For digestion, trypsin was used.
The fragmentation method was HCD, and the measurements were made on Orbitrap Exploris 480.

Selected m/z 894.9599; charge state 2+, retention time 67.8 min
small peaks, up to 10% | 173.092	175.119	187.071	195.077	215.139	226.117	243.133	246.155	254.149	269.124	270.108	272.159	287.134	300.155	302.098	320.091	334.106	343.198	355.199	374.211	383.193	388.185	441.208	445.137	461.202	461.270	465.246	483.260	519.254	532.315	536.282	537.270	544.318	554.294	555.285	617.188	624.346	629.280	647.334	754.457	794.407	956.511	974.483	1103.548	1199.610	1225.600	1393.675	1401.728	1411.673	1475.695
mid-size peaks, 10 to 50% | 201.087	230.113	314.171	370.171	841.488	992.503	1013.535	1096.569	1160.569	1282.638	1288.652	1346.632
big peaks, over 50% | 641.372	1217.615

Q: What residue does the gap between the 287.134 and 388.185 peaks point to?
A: The step is 101.051; threonine (T) has residue mass 101.048 and matches it.

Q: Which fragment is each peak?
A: {"461.270": "y5", "647.334": "y7 +DA", "794.407": "y8 +F", "992.503": "y10 +PT", "1217.615": "y12 +PQ", "1288.652": "y13 +A", "1401.728": "y14 +L", "230.113": "b2 +TQ", "287.134": "b3 +G", "388.185": "b4 +T", "974.483": "y10-H2O", "1199.610": "y12-H2O", "269.124": "b3-H2O", "270.108": "b3-NH3", "370.171": "b4-H2O", "483.260": "b5-H2O", "554.294": "b6-H2O", "254.149": "GTL-H2O internal", "272.159": "GTL internal", "343.198": "GTLA internal", "461.202": "PTFD internal"}

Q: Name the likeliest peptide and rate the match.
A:
- TQGTLAPQPTFDASAGVK | 0.99
Another precursor seems to contribute: AEIEGEM[Oxidation]GDSLPGLQAR, 2+, precursor 894.92. Ions: y1 175.119, b2 201.087, y2 246.155, b3 314.171, y3 374.211, y5 544.318, b6 629.280, y6 641.372, y7 754.457, y8 841.488, y9 956.511, y10 1013.535, y11 1160.569, y13 1346.632